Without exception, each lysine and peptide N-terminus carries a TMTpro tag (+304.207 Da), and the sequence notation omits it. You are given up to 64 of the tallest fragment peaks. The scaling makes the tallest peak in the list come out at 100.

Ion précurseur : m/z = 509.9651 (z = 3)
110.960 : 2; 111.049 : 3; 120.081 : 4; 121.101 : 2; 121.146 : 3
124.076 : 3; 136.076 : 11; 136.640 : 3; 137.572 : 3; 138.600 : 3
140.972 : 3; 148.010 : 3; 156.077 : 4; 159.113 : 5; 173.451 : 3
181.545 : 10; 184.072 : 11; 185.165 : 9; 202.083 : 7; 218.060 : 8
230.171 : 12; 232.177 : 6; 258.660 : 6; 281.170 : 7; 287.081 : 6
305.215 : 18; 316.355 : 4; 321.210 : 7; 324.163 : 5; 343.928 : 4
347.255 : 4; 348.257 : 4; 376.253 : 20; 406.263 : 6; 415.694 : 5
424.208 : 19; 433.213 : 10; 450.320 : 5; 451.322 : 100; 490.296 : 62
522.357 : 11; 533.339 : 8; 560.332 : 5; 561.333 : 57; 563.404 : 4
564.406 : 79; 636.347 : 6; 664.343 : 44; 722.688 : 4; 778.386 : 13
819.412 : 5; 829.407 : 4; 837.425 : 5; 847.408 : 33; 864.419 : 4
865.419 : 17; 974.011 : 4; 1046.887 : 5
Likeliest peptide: ANACNSVIK
Conf.: near certain, 99%
Other candidates: none
PTMs: only the fixed ones | Molecular formula: C53[13C]14H116N14[15N]4O19S | Error: -0.1 ppm | Matched intensity: 68% | Bonds covered: 8 of 8 | Protein: Sarcoplasmic/endoplasmic reticulum calcium ATPase 2 (Atp2a2, O55143) | Protein positions: 468-476 | Organism: Mus musculus | Stretches of unproven order: none
Peak labels:
110.960 : 2 (unknown); 111.049 : 3 (unknown); 120.081 : 4 (unknown); 121.101 : 2 (unknown); 121.146 : 3 (unknown)
124.076 : 3 (unknown); 136.076 : 11 (unknown); 136.640 : 3 (unknown); 137.572 : 3 (unknown); 138.600 : 3 (unknown)
140.972 : 3 (unknown); 148.010 : 3 (unknown); 156.077 : 4 (unknown); 159.113 : 5 (unknown); 173.451 : 3 (unknown)
181.545 : 10 (unknown); 184.072 : 11 (int. NS-H2O); 185.165 : 9 (unknown); 202.083 : 7 (int. NS); 218.060 : 8 (int. CN)
230.171 : 12 (unknown); 232.177 : 6 (unknown); 258.660 : 6 (unknown); 281.170 : 7 (unknown); 287.081 : 6 (unknown)
305.215 : 18 (tag ion); 316.355 : 4 (unknown); 321.210 : 7 (unknown); 324.163 : 5 (unknown); 343.928 : 4 (unknown)
347.255 : 4 (unknown); 348.257 : 4 (a1); 376.253 : 20 (b1); 406.263 : 6 (unknown); 415.694 : 5 (unknown)
424.208 : 19 (unknown); 433.213 : 10 (unknown); 450.320 : 5 (unknown); 451.322 : 100 (y1); 490.296 : 62 (b2)
522.357 : 11 (unknown); 533.339 : 8 (a3); 560.332 : 5 (unknown); 561.333 : 57 (b3); 563.404 : 4 (unknown)
564.406 : 79 (y2); 636.347 : 6 (a4); 664.343 : 44 (b4); 722.688 : 4 (unknown); 778.386 : 13 (b5)
819.412 : 5 (unknown); 829.407 : 4 (unknown); 837.425 : 5 (a6); 847.408 : 33 (b6-H2O); 864.419 : 4 (unknown)
865.419 : 17 (b6); 974.011 : 4 (unknown); 1046.887 : 5 (unknown)

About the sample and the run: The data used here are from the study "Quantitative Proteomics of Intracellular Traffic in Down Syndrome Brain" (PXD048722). Species: Mus musculus. Sample conditions: strain: Ts65Dn x B6C3F1 offspring; material: cerebral cortex synaptic fraction; extract: Triton-insoluble synaptic fraction. Proteins were cut into peptides with trypsin. The experiment used Orbitrap Fusion as its mass spectrometer.